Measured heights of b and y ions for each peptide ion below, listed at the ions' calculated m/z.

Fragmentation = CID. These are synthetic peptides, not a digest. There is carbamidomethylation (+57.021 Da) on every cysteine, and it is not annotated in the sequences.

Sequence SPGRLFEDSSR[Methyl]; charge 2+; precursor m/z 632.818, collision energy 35
(189.135,70) [y1]
(242.114,20) [b3]
(256.153,20) [b5^2]
(276.167,30) [y2]
(304.138,30) [y5^2]
(329.687,10) [b6^2]
(363.199,690) [y3]
(394.208,20) [b7^2]
(398.215,70) [b4]
(434.214,10) [y7^2]
(451.722,30) [b8^2]
(478.226,180) [y4]
(495.238,20) [b9^2]
(511.299,50) [b5]
(512.265,40) [y8^2]
(538.754,30) [b10^2]
(540.775,230) [y9^2]
(589.302,110) [y10^2]
(607.268,130) [y5]
(658.367,60) [b6]
(754.337,120) [y6]
(787.410,210) [b7]
(867.421,210) [y7]
(902.437,1000) [b8]
(989.469,50) [b9]
(1076.501,160) [b10]

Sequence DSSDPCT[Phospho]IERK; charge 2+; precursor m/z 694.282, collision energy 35
(203.066,20) [b2]
(303.214,110) [y2]
(405.125,150) [b4]
(432.257,130) [y3]
(443.696,780) [y6^2]
(492.223,1000) [y7^2]
(545.341,130) [y4]
(549.736,100) [y8^2]
(593.252,200) [y9^2]
(621.229,10) [b10^2]
(636.768,710) [y10^2]
(662.209,70) [b6]
(726.355,30) [y5]
(843.223,10) [b7]
(886.385,80) [y6]
(956.307,10) [b8]
(983.438,260) [y7]
(1085.349,30) [b9]
(1098.465,10) [y8]
(1241.450,40) [b10]

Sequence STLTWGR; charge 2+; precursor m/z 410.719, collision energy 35
(189.087,333) [b2]
(232.140,121) [y2]
(302.171,61) [b3]
(316.679,273) [y5^2]
(367.203,30) [y6^2]
(403.219,242) [b4]
(418.220,364) [y3]
(519.267,758) [y4]
(632.352,1000) [y5]

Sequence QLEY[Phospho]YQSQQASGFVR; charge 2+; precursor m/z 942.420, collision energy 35
(274.187,40) [y2]
(371.193,50) [b3]
(421.256,80) [y3]
(478.277,340) [y4]
(490.251,20) [y9^2]
(554.281,20) [y10^2]
(565.309,730) [y5]
(614.222,40) [b4]
(635.812,60) [y11^2]
(636.346,610) [y6]
(757.327,60) [y12^2]
(764.405,740) [y7]
(777.286,130) [b5]
(821.849,300) [y13^2]
(878.391,170) [y14^2]
(892.464,410) [y8]
(905.344,220) [b6]
(979.496,1000) [y9]
(992.376,40) [b7]
(1107.554,460) [y10]
(1120.435,100) [b8]
(1248.493,100) [b9]
(1270.617,490) [y11]
(1319.530,150) [b10]
(1406.562,60) [b11]
(1463.584,20) [b12]
(1513.647,140) [y12]
(1610.652,50) [b13]
(1642.690,230) [y13]
(1709.721,150) [b14]

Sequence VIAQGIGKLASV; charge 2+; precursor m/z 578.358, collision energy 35
(205.118,260) [y2]
(213.160,150) [b2]
(276.155,70) [y3]
(284.197,90) [b3]
(344.224,20) [y7^2]
(372.734,60) [y8^2]
(384.242,40) [b8^2]
(389.239,90) [y4]
(412.255,180) [b4]
(436.764,60) [y9^2]
(440.784,90) [b9^2]
(469.277,180) [b5]
(472.282,410) [y10^2]
(476.303,290) [b10^2]
(517.334,210) [y5]
(519.819,460) [b11^2]
(528.824,110) [y11^2]
(582.361,110) [b6]
(639.382,140) [b7]
(687.440,220) [y7]
(744.461,690) [y8]
(767.477,270) [b8]
(872.520,130) [y9]
(880.561,290) [b9]
(943.557,390) [y10]
(951.599,1000) [b10]
(1038.631,80) [b11]
(1056.641,20) [y11]

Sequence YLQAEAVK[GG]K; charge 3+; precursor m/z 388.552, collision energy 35
(147.113,150) [y1]
(195.129,40) [y2^2]
(244.663,420) [y3^2]
(277.155,570) [b2]
(280.182,580) [y4^2]
(344.703,140) [y5^2]
(380.222,430) [y6^2]
(389.251,20) [y2]
(405.213,220) [b3]
(444.251,1000) [y7^2]
(476.250,450) [b4]
(488.319,990) [y3]
(500.793,450) [y8^2]
(509.272,90) [b8^2]
(559.356,800) [y4]
(605.293,660) [b5]
(676.330,660) [b6]
(688.399,30) [y5]
(759.436,20) [y6]
(775.398,20) [b7]

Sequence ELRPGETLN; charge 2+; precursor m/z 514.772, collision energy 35
(243.134,60) [b2]
(246.145,110) [y2]
(341.680,10) [b6^2]
(347.193,450) [y3]
(392.203,10) [b7^2]
(393.709,70) [y7^2]
(399.235,870) [b3]
(448.745,350) [b8^2]
(450.251,20) [y8^2]
(476.235,20) [y4]
(496.288,320) [b4]
(553.309,20) [b5]
(630.309,1000) [y6]
(682.352,420) [b6]
(783.400,170) [b7]
(786.410,180) [y7]
(896.484,960) [b8]

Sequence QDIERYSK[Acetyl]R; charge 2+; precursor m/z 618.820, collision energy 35
(244.093,10) [b2]
(345.224,20) [y2]
(357.177,30) [b3]
(376.214,150) [y5^2]
(432.257,60) [y3]
(440.735,20) [y6^2]
(446.712,50) [b7^2]
(486.219,20) [b4]
(497.277,1000) [y7^2]
(531.764,10) [b8^2]
(554.791,80) [y8^2]
(595.320,90) [y4]
(642.321,20) [b5]
(751.421,20) [y5]
(805.384,50) [b6]
(892.416,60) [b7]
(1062.521,60) [b8]

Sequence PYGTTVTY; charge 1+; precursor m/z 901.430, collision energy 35
(261.123,51) [b2]
(283.129,17) [y2]
(318.145,136) [b3]
(419.193,373) [b4]
(483.245,34) [y4]
(520.240,169) [b5]
(584.293,34) [y5]
(619.309,1000) [b6]
(641.314,51) [y6]
(720.356,542) [b7]
(804.377,51) [y7]

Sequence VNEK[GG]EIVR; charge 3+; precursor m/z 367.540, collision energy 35
(175.119,150) [y1]
(194.139,170) [y3^2]
(214.119,180) [b2]
(258.661,50) [y4^2]
(274.187,870) [y2]
(293.153,1000) [b4^2]
(343.161,200) [b3]
(357.674,560) [b5^2]
(379.730,170) [y5^2]
(387.271,890) [y3]
(414.217,330) [b6^2]
(444.251,290) [y6^2]
(463.751,20) [b7^2]
(501.272,590) [y7^2]
(516.314,790) [y4]
(585.299,80) [b4]
(714.342,130) [b5]
(827.426,10) [b6]

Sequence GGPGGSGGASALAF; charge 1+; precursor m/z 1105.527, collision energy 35
(413.178,42) [b6]
(470.199,42) [b7]
(527.221,62) [b8]
(579.314,42) [y6]
(598.258,62) [b9]
(636.335,62) [y7]
(685.290,62) [b10]
(693.357,146) [y8]
(756.327,271) [b11]
(780.389,104) [y9]
(837.410,21) [y10]
(869.411,583) [b12]
(894.432,62) [y11]
(940.448,1000) [b13]
(991.484,792) [y12]
(1048.506,42) [y13]